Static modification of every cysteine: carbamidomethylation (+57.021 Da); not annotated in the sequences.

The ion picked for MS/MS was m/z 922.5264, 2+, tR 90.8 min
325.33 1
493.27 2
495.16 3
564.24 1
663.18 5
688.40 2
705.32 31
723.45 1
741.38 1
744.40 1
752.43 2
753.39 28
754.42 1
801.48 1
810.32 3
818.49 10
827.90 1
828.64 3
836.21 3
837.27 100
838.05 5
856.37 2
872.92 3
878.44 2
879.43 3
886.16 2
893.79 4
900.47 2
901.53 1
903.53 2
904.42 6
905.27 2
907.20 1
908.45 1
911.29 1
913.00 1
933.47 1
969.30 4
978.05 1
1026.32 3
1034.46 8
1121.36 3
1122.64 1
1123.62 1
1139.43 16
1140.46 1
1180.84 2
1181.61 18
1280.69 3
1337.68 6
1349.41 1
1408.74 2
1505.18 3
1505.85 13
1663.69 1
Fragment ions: none made
Likeliest peptide: unidentified
Observed mass: 1843.038 Da

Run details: Source organism: Mus musculus. Proteolysis: trypsin. MS used: LTQ Orbitrap. MS2 resolution: low (0.5 m/z tolerance).